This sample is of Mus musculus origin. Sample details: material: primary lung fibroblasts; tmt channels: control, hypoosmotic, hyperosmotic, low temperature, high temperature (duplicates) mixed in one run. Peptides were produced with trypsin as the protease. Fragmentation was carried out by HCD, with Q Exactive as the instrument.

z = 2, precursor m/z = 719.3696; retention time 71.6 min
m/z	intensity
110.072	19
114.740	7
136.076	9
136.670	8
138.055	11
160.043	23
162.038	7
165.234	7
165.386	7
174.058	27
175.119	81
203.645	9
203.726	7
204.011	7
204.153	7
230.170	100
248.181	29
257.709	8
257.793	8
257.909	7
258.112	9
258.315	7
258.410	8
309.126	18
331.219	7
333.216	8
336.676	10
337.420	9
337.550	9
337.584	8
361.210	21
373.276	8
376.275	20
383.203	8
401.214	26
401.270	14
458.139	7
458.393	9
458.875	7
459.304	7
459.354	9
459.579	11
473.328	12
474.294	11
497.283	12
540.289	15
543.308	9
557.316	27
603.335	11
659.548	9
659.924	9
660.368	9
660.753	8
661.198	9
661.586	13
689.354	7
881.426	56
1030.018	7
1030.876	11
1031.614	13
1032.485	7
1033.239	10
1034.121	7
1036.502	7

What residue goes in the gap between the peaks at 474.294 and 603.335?
Observed 129.041, residue mass 129.043, matched to glutamate (E).

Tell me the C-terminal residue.
R (arginine).

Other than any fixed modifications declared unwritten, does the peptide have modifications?
Yes, modified as follows: a TMT 6/10/11-plex tag on the N-terminus.

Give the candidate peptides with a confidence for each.
[TMT6plex]-MIEYDPERR
Confidence: almost certain
Other contenders: none found

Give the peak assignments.
175.119 is y1 | 331.219 is y2 | 557.316 is y4 | 336.676 is y5^2 | 361.210 is b1 | 474.294 is b2 | 603.335 is b3 | 881.426 is b5 | 540.289 is y4-NH3 | 333.216 is a1 | 383.203 is internal PER | 136.076 is Imm-Y | 230.170 is intact tag